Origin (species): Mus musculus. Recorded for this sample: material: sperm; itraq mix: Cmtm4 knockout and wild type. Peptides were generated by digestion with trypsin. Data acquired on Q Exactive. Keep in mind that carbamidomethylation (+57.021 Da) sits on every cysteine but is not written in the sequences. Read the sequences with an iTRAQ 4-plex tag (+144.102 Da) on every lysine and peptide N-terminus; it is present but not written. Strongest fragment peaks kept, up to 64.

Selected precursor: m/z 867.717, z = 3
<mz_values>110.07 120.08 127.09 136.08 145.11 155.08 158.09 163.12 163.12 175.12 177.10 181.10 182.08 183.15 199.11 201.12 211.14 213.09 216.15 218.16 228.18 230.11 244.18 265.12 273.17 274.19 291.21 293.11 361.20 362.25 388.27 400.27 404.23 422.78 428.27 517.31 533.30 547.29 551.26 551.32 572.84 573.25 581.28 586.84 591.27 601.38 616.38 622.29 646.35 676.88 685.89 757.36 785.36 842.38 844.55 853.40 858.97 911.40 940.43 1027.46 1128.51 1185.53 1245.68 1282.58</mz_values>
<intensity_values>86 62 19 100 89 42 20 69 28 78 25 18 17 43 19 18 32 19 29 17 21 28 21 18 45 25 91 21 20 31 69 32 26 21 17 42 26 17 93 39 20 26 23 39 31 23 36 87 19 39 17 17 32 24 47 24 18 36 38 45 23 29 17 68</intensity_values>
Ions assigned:
Imm-F	120.08
Imm-Y	136.08
intact tag	145.11
y1-NH3	158.09
y1	175.12
b1	273.17
y2	361.20
b3	551.26
y4	581.28
b4	622.29
a5	757.36
b5	785.36
b6	842.38
y7	853.40
b7-H2O	911.40
y8	940.43
y9	1027.46
y10	1128.51
y11	1185.53
y12	1282.58
Peptide: QYDAYGSAGFDPGTSSSGQGYWR
Chance of being right: 0.99
Modified residues: only the fixed ones
Chemical formula: C112[13C]3H157N30[15N]O39
Calculated mass: 2600.1326 Da
Matched intensity: 41%
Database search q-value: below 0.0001
Protein match: DnaJ homolog subfamily A member 3, mitochondrial (Dnaja3, Q99M87)
Organism: Mus musculus
Neutral mass: 2600.129 Da